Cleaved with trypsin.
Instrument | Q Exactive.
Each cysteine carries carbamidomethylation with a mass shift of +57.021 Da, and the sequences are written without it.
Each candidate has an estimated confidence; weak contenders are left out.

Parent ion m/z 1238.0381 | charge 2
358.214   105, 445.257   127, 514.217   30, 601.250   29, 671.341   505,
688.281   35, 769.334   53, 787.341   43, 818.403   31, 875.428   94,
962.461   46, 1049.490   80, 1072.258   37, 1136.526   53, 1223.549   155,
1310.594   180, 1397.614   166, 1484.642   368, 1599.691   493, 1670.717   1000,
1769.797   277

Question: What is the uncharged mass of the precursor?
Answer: 2474.062 Da [(m/z − 1.00728) × 2].

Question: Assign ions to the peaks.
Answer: 358.214 [y3], 671.341 [y6], 818.403 [y7], 875.428 [y8], 962.461 [y9], 1049.490 [y10], 1136.526 [y11], 1223.549 [y12], 1310.594 [y13], 1397.614 [y14], 1484.642 [y15], 1599.691 [y16], 1670.717 [y17], 1769.797 [y18], 514.217 [b5-H2O], 601.250 [b6-H2O], 688.281 [b7-H2O], 787.341 [b8-H2O]

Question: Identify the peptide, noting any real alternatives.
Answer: EVESSSSVADSSSSSSSGFPESPNK
Assignment confidence: secure, 99%

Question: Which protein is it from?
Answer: Thioredoxin-like protein HCF164, chloroplastic (HCF164, O23166), residues 68 to 92.

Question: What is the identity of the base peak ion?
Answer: For m/z 1670.717, the assignment is y17: the last 17 residues (ADSSSSSSSGFPESPNK), charge 1+.